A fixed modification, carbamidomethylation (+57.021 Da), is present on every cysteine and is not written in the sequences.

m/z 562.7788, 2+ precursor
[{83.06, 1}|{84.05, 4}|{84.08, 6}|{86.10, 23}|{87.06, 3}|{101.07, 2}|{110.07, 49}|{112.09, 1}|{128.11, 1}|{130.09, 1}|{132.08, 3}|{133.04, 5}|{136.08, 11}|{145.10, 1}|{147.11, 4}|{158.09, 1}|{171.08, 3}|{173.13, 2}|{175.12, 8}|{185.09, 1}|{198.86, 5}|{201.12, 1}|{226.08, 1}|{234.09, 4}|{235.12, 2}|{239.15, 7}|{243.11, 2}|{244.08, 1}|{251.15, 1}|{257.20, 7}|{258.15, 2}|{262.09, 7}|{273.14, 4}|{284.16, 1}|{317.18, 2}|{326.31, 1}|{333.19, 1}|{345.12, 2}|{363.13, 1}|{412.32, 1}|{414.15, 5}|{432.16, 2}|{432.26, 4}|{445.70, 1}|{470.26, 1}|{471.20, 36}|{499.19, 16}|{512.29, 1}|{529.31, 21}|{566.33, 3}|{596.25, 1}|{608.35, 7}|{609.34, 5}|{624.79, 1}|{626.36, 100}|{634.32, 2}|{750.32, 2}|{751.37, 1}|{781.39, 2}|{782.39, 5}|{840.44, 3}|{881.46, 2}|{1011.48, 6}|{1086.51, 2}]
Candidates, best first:
1) [Gln->pyro-Glu]-QSYHPPGLSR [secure]
Molecular formula: C50H73N15O15; Monoisotopic mass: 1123.5411 Da; Mass error: +1.8 ppm; Backbone bonds with an ion: 5 of 9; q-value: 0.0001; Species: Schistosoma mansoni; Neutral mass: 1123.543 Da; Stretches of unproven order: Q1-H4, L8-S9
Explained peaks:
mz,ion
84.05,a1
86.10,imm L/I
101.07,imm Q
110.07,imm H
112.09,imm R-NH3
136.08,imm Y
158.09,y1-NH3
171.08,a2
173.13,LS-CO internal
175.12,y1
201.12,LS internal
235.12,HP internal
258.15,GLS internal
432.26,y4
471.20,a4
499.19,b4
512.29,y5-NH3
529.31,y5
596.25,b5
608.35,y6-H2O
609.34,y6-NH3
626.36,y6
750.32,b7

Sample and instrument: The analysed material came from Schistosoma mansoni. The sample: material: esophageal fragment; time: adult, 45 days after mouse infection. Proteins were digested with trypsin.